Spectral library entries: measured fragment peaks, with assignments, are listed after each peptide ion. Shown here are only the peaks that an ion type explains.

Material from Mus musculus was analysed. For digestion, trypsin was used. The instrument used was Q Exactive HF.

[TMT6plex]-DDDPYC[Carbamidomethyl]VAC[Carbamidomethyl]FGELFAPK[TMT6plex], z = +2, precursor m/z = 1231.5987
120.0811	7	imm(F)
133.0432	5	imm(C(cam))
136.0759	2	imm(Y)
187.0712	1	int GE
205.0973	2	int FG
230.1704	39	cleaved tag
232.0752	2	int AC[Carbamidomethyl]
232.1114	2	int C[Carbamidomethyl]V-CO
233.1285	3	int PY-CO
260.1067	2	int C[Carbamidomethyl]V
261.1237	3	int PY
280.1117	3	int C[Carbamidomethyl]F-CO
300.1554	2	int GEL
308.1065	3	int C[Carbamidomethyl]F
331.1439	4	int C[Carbamidomethyl]VA
334.1399	3	int FGE
345.1973	13	b1
365.1280	3	int C[Carbamidomethyl]FG
376.2759	23	y1
379.1434	1	int AC[Carbamidomethyl]F
421.1546	7	int PYC[Carbamidomethyl]
447.2253	1	int FGEL
455.3196	1	y2-H2O
460.2245	34	b2
473.3289	87	y2
494.1709	3	int C[Carbamidomethyl]FGE
520.2235	2	int PYC[Carbamidomethyl]V
526.3557	2	y3-H2O
544.3665	16	y3
557.2412	7	b3-H2O
575.2516	100	b3
591.2617	2	int PYC[Carbamidomethyl]VA
672.3051	5	b4
691.4349	6	y4
804.5192	3	y5
807.3735	6	a5
817.3577	1	b5-H2O
835.3687	9	b5
967.4044	7	a6
990.5854	2	y7
995.3995	12	b6
1066.4733	3	a7
1094.4683	6	b7
1165.5051	5	b8
1297.5394	1	a9
1325.5355	2	b9
1658.6746	1	b12
Probability correct: 99%

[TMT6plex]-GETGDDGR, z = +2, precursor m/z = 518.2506
102.0556	2	imm(E)
112.0875	12	imm(R-NH3)
141.0655	1	int TG-H2O
157.1086	1	y1-H2O
158.0926	22	y1-NH3
159.0769	2	int TG
173.0560	2	int GD
175.1192	28	y1
213.0877	1	int ET-H2O
215.1143	13	y2-NH3
230.1705	27	cleaved tag
231.0981	1	int ET
232.1407	100	y2
259.1972	2	a1
274.1036	1	int TGD
287.1920	9	b1
288.1194	1	int ETG
330.1414	5	y3-NH3
347.1674	32	y3
388.2407	6	a2
389.1294	1	int TGDD
416.2344	16	b2
489.2889	4	a3
499.2707	1	b3-H2O
574.3052	7	b4
620.2653	6	y6
671.3157	1	b5-H2O
689.3312	22	b5
804.3589	19	b6
Probability correct: 99%

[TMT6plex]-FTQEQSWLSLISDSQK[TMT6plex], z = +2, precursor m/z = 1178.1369
120.0813	7	imm(F)
159.0920	3	imm(W)
230.1706	100	cleaved tag
349.2442	8	a1
376.2763	27	y1
377.2394	14	b1
450.2920	3	a2
460.2784	2	b2-H2O
478.2870	9	b2
504.3349	5	y2
578.3508	4	a3
588.3342	2	b3-H2O
591.3677	25	y3
606.3461	9	b3
706.3948	5	y4
707.3936	8	a4
735.3891	14	b4
793.4271	12	y5
835.4530	4	a5
863.4476	12	b5
906.5118	6	y6
922.4872	4	a6
932.4675	5	b6-H2O
950.4799	11	b6
990.0287	2	y15^2
990.5318	4	y15^2+i
1019.5971	3	y7
1106.6289	7	y8
1118.5476	3	b7-H2O
1136.5603	4	b7
1219.7205	3	y9
1249.6475	4	b8
1318.6757	3	b9-H2O
1336.6738	3	b9
1337.6770	4	b9+i
Probability correct: 99%

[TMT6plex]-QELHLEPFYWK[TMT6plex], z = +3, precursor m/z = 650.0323
102.0556	9	imm(E)
110.0718	100	imm(H)
120.0812	20	imm(F)
136.0760	11	imm(Y)
159.0919	4	imm(W)
199.1084	2	int EP-CO
215.1395	1	int EL-CO
217.1340	22	int PF-CO
223.1553	4	int LH-CO
227.1027	2	int EP
230.1705	35	cleaved tag
243.1343	3	int EL
245.1288	14	int PF
251.1514	4	int LH
330.2345	3	a1
358.2288	12	b1
362.1827	2	int ELH-H2O
369.2111	36	b4^2
376.2761	40	y1
380.1940	2	int ELH
408.1935	5	int PFY
425.7536	4	b5^2
459.2772	10	a2
487.2722	69	b2
490.2756	5	b6^2
562.3563	40	y2
572.3614	14	a3
600.3566	100	b3
709.4199	12	a4
725.4197	27	y3
737.4155	30	b4
822.5049	2	a5
850.5015	5	b5
872.4850	9	y4
969.5413	15	y5
979.5361	3	b6
1080.5703	2	y6-H2O
1098.5847	1	y6
Probability correct: 99%

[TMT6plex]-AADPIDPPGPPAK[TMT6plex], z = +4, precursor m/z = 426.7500
141.1022	1	int PA-CO
155.0818	16	int PG
167.1183	4	int PP-CO
169.0976	1	int PA
185.0923	17	int DP-CO
195.1131	9	int PP
213.0874	9	int DP
230.1705	28	cleaved tag
252.1346	21	int PPG
272.6870	14	y3^2
273.2130	9	a1
301.2076	16	b1
310.1400	2	int DPP
321.2130	25	y4^2
326.1709	4	int DPI
344.2498	8	a2
349.1872	6	int PPGP
367.1614	6	int DPPG
372.2450	19	b2
376.2761	32	y1
398.2499	2	y6^2
446.7766	7	y7^2
447.3132	20	y2
469.2612	1	b3-H2O
487.2721	100	b3
544.3668	54	y3
556.3320	1	a4
584.3253	27	b4
600.3552	5	y10-H2O^2
641.4200	14	y4
669.4136	2	a5
697.4088	4	b5
698.4425	13	y5
795.4940	10	y6
812.4367	12	b6
Probability correct: 99%